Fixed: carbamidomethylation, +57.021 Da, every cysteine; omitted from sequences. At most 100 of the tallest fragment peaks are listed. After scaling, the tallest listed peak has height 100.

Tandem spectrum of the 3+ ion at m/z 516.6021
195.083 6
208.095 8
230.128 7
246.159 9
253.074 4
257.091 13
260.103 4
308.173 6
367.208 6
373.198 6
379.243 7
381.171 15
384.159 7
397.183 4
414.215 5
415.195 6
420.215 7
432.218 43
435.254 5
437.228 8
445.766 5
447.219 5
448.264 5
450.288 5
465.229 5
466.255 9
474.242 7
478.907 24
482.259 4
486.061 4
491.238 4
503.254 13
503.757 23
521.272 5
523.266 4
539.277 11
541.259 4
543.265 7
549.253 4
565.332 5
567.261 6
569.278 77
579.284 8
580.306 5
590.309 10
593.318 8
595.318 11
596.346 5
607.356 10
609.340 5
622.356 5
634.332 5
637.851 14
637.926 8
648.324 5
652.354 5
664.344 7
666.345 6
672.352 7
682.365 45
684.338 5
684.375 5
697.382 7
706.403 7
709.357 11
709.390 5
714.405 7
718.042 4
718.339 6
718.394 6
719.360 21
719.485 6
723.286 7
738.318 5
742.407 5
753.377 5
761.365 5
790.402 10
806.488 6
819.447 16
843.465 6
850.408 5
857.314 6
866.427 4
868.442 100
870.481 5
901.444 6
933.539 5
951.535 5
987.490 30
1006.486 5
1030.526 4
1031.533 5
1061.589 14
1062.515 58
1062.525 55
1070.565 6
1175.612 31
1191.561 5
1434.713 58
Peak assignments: 246.159 (y2), 308.173 (LGH internal), 414.215 (y4-H2O), 415.195 (y4-NH3), 432.218 (y4), 437.228 (HWL internal), 478.907 (y12^3), 503.254 (y8^2), 569.278 (y5), 637.851 (y11^2), 664.344 (y6-H2O), 682.365 (y6), 709.357 (y12-NH3^2), 866.427 (b7), 868.442 (y7), 987.490 (y8-H2O), 1062.525 (y9), 1175.612 (y10), 1434.713 (y12)
Best candidate: ICVLGHWLHGEAR
ID confidence: confident
Cleavages seen: 10 of 12; Protein match: MCP-signal associated domain protein (CCNA_00888, A0A0H3C4V2); Taxon: Caulobacter vibrioides; Order not fixed by the main ion series: G10-E11, A12-R13

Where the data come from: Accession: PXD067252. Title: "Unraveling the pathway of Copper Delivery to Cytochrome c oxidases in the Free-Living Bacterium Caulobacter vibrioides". Sample: Caulobacter vibrioides NA1000. Sample details: strain: NA1000; material: whole cells. Digestion of the proteins employed trypsin. Mass spectrometer: timsTOF Pro.